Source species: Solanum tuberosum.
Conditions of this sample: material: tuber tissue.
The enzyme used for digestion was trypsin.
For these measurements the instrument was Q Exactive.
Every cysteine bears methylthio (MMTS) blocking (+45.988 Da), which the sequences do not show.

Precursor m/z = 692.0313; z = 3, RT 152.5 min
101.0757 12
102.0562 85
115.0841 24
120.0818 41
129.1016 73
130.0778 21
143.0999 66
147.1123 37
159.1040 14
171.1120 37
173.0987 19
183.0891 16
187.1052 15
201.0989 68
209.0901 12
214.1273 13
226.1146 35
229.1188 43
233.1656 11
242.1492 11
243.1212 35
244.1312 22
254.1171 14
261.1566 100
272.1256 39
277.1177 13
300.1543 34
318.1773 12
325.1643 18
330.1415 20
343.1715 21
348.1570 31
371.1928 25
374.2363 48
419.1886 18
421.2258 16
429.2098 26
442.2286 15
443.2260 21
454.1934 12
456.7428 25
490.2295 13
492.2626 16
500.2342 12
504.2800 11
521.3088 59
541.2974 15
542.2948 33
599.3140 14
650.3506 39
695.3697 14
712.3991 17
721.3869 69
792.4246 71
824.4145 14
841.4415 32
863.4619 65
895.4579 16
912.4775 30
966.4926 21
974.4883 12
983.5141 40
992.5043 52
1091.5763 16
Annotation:
147.1123,y1
261.1566,y2
374.2363,y3
521.3088,y4
650.3506,y5
721.3869,y6
792.4246,y7
863.4619,y8
992.5043,y9
1091.5763,y10
187.1052,b2
429.2098,b4
542.2948,b5
599.3140,b6
712.3991,b7
841.4415,b8
912.4775,b9
983.5141,b10
129.1016,y1-H2O
244.1312,y2-NH3
504.2800,y4-NH3
974.4883,y9-H2O
695.3697,b7-NH3
824.4145,b8-NH3
895.4579,b9-NH3
966.4926,b10-NH3
171.1120,LG internal
229.1188,VE internal
242.1492,QL internal
272.1256,EAA internal
277.1177,EF internal
300.1543,GLE internal
330.1415,SNQ internal
348.1570,AEF internal
371.1928,GLEA internal
443.2260,SNQL internal
102.0562,imm E
120.0818,imm F
Possible peptides:
1) VSNQLGLEAAVEAAAEFLNK, probability 0.99
PTMs: none | Molecular formula: C91H148N24O31 | Monoisotopic mass: 2073.0742 Da | Precursor error: -1.0 ppm | Matched intensity: 71% | Bonds covered: 17 of 19 | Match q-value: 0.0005 | Observed mass: 2073.072 Da | Stretches of unproven order: V1-S2, N3-Q4